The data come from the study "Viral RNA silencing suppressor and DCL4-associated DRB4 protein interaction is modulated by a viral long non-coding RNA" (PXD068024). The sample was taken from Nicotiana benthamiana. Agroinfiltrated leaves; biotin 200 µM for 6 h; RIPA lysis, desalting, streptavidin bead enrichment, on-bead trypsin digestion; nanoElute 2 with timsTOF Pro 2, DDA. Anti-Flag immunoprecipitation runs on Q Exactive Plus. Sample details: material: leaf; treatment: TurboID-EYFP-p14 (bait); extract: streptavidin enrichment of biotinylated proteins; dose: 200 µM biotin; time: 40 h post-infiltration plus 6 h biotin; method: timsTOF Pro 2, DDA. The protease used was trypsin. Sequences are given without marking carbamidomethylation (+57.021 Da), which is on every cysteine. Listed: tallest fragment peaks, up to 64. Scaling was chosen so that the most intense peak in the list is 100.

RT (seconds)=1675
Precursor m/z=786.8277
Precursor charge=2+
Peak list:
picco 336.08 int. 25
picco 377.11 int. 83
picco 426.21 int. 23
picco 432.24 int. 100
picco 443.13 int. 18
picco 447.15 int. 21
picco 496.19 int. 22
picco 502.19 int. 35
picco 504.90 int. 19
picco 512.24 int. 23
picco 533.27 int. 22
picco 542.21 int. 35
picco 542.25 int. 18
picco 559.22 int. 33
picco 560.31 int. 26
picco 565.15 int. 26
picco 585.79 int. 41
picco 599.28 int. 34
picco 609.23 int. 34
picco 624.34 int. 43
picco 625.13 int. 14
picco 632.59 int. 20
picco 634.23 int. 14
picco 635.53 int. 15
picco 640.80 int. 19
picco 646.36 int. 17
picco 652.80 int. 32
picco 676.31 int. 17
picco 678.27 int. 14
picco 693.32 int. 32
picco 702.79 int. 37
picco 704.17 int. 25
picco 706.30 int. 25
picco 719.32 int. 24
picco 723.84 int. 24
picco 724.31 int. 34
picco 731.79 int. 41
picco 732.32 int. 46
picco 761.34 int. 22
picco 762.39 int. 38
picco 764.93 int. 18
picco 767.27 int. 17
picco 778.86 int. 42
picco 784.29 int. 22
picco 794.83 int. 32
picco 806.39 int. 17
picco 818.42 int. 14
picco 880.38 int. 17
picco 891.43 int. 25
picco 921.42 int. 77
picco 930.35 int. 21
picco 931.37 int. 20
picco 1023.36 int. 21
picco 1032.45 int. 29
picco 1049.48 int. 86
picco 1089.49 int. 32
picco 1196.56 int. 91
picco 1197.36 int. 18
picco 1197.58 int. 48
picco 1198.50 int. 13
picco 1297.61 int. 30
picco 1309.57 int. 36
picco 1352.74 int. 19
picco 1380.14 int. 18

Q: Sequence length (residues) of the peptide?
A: Its length is 12 residues.

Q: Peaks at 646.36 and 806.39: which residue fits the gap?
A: Gap of 160.03 observed, consistent with residue mass 160.03 for cysteine (C) with carbamidomethylation.

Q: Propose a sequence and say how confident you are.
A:
1) CDTFQDCITWAR (secure, 99%)

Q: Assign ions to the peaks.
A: 377.11: b3; 432.24: y3; 634.23: b5-18; 640.80: y10-17^2+; 646.36: y5; 767.27: b6; 806.39: y6; 921.42: y7; 1023.36: b8-17; 1032.45: y8-17; 1049.48: y8; 1196.56: y9; 1297.61: y10

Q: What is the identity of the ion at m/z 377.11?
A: The peak at m/z 377.11 comes from b3, that is, the first 3 residues (CDT), charge 1+.

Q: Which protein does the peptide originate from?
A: E1 ubiquitin-activating enzyme (LOC104249942, A0A1U7Z1K3, Nicotiana sylvestris), residues 725 to 736 (other genes whose proteins hold it: 3).